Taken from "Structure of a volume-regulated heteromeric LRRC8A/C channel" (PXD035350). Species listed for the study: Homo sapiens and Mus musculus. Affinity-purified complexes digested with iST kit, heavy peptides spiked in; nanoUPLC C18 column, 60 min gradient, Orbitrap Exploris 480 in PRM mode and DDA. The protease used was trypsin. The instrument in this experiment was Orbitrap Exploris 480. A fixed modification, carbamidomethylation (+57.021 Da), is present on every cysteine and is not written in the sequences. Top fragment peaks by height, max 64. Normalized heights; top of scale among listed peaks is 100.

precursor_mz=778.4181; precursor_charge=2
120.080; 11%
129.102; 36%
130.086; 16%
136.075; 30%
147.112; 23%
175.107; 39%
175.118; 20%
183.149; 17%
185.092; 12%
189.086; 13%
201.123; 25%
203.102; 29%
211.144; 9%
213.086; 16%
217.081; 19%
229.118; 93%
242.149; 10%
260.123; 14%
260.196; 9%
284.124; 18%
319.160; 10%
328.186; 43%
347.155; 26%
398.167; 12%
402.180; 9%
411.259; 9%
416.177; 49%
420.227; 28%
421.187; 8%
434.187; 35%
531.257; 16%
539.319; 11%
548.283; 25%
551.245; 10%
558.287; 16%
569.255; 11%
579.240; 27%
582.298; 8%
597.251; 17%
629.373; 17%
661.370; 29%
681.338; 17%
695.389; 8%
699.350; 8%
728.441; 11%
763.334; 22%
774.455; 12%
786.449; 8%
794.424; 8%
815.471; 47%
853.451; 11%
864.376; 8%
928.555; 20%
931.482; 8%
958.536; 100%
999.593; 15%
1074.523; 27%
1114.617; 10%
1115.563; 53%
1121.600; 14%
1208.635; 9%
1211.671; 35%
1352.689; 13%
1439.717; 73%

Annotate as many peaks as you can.
120.08 -> Imm-F, 129.10 -> y1-H2O+, 130.09 -> y1-NH3+, 147.11 -> y1+, 201.12 -> a2+, 229.12 -> b2+, 328.19 -> b3+, 421.19 -> y3+, 558.29 -> y9++, 681.34 -> y5+, 695.39 -> int(PSHLFL), 794.42 -> y6+, 931.48 -> y7+, 1115.56 -> y9+

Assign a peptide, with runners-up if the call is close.
VEVLPSHLFLCNK - 99%